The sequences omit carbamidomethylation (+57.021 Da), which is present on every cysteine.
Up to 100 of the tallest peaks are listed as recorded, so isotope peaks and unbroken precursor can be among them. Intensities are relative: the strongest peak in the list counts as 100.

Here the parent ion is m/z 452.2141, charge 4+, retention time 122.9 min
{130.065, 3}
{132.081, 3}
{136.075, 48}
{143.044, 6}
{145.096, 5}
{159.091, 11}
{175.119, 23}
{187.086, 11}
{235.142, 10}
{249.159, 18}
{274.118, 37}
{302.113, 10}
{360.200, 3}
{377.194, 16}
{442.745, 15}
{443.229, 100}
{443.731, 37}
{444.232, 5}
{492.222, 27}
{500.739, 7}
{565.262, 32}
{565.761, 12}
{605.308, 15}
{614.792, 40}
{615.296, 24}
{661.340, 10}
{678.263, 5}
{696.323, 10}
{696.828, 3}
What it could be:
  DWLYVEDHCSGIRR	0.99
Modified residues: only the fixed ones
Mass error: -2.3 ppm
Matched intensity: 78%
Backbone bonds with an ion: 7 of 13
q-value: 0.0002
Taxon: Pseudomonas putida
Observed mass: 1804.827 Da
Residues the ladder does not order: D1-W2, H8-R13
Matched peaks: 443.229 [y7++], 136.075 [Y immonium], 614.792 [y10++], 274.118 [a2], 443.731 [y7++ isotope], 565.262 [y9++], 492.222 [y8-NH3++], 615.296 [y10++ isotope], 175.119 [y1], 565.761 [y9++ isotope], 159.091 [W immonium], 696.323 [y11++], 302.113 [b2], 500.739 [y8++], 444.232 [y7++ 2nd isotope], 696.828 [y11++ isotope]

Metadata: The sample comes from Pseudomonas putida KT2440. Recorded for this sample: strain: PaW85 (KT2440 isogenic); material: whole cells; genotype: wild type; medium: M9 glucose + casamino acids; time: mid-log phase. Digestion enzyme: trypsin. The instrument used was LTQ Orbitrap XL.